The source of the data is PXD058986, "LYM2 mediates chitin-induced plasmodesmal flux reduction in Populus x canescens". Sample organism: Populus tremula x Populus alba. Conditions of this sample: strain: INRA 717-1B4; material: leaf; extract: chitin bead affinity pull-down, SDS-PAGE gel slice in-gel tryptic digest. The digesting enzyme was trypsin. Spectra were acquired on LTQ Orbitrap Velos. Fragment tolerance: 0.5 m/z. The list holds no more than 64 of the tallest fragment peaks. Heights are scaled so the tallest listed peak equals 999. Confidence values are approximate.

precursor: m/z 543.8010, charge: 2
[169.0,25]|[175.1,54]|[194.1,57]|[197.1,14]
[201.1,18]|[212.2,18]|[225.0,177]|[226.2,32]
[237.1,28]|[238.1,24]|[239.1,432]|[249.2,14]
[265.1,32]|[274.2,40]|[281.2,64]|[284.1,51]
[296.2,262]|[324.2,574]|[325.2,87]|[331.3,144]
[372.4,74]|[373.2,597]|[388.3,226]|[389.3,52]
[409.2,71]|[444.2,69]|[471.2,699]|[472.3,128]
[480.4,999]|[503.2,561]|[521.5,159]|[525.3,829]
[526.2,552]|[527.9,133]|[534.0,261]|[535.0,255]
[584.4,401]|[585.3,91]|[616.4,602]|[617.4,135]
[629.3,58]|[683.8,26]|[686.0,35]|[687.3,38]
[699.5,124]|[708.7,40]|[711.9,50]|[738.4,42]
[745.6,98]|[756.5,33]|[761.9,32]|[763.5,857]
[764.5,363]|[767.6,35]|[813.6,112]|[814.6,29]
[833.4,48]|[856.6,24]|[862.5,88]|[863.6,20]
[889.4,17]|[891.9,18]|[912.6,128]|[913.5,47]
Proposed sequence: [Formyl]-VPVFLDGGVR, probability 90%
PTMs: formylation on the N-terminus
Elemental formula: C50H79N13O14
Explained intensity: 62%
Neutral mass: 1085.587 Da
Order taken from the database: none
Fragment ions:
- 175.1: y1
- 197.1: a2
- 225.0: b2
- 274.2: y2
- 296.2: a3
- 324.2: b3
- 331.3: y3
- 388.3: y4
- 389.3: y4 M+1
- 471.2: b4
- 472.3: b4 M+1
- 480.4: y9++
- 503.2: y5
- 584.4: b5
- 585.3: b5 M+1
- 616.4: y6
- 617.4: y6 M+1
- 699.5: b6
- 738.4: b7-H2O
- 745.6: y7-H2O
- 756.5: b7
- 763.5: y7
- 764.5: y7 M+1
- 813.6: b8
- 814.6: b8 M+1
- 862.5: y8
- 863.6: y8 M+1
- 912.6: b9
- 913.5: b9 M+1